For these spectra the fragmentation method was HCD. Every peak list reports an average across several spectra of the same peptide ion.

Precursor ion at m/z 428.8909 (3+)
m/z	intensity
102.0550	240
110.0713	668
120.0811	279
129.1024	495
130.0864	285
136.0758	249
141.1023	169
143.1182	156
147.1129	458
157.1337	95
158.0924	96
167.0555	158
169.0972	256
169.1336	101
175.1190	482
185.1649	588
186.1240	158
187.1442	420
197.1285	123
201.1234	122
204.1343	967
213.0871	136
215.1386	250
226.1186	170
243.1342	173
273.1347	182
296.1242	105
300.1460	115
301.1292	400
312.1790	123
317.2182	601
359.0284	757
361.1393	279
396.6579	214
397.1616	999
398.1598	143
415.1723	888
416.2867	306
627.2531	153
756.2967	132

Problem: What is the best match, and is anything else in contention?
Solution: HYNPDELVLGK (prob. 0.99)

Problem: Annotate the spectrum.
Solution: y1 (147.11), y2 (204.13), y3 (317.22), y4 (416.29), b2 (301.13), b3 (415.17), b5 (627.25), b6 (756.30), y1-H2O (129.10), y1-NH3 (130.09), y2-H2O (186.12), b3-H2O (397.16), a2 (273.13), internal PD (213.09), internal EL-CO (215.14), internal EL (243.13), immonium E (102.06), immonium H (110.07), immonium Y (136.08), b3-H2O iso1 (398.16)